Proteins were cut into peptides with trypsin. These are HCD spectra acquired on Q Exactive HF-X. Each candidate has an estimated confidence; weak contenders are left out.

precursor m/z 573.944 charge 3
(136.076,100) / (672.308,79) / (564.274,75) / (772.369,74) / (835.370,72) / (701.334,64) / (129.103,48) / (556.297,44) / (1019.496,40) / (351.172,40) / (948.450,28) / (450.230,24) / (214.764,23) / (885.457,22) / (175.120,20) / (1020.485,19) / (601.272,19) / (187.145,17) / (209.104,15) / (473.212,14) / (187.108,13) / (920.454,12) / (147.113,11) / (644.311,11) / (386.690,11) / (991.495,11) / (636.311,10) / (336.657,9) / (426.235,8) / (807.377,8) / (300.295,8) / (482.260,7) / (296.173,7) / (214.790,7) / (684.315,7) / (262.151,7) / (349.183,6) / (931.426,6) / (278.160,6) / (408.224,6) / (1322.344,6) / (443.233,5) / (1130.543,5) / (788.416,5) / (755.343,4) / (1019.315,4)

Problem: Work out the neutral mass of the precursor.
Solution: In daltons, 1718.810, from (m/z − 1.00728) × 3.

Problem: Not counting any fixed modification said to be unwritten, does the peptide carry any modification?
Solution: No, there is none to report.

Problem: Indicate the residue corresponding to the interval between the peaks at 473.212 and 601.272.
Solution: A gap of 128.060 fits glutamine (Q), residue mass 128.059.

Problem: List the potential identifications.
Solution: NRSDQAYIAHNTSSR (99%)

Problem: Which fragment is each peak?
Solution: 136.076 immonium Y | 175.120 y1+ | 209.104 internal AH | 262.151 y2+ | 336.657 b6++ | 349.183 y3+ | 351.172 y6++ | 386.690 y7++ | 443.233 y8++ | 450.230 y4+ | 473.212 b4+ | 564.274 y5+ | 601.272 b5+ | 644.311 a6+ | 672.308 b6+ | 684.315 y6-NH3+ | 701.334 y6+ | 755.343 y7-NH3+ | 772.369 y7+ | 807.377 a7+ | 835.370 b7+ | 885.457 y8+ | 920.454 a8+ | 931.426 b8-NH3+ | 948.450 b8+ | 991.495 a9+ | 1019.496 b9+

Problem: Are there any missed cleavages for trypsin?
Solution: The peptide has 1, after R2.

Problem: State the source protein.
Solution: Nucleoporin NUP116/NSP116, putative (PF3D7_1473700, Q8IKA0), residues 360 to 374.

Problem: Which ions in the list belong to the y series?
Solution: y1, y2, y3, y4, y5, y6, y7 and y8.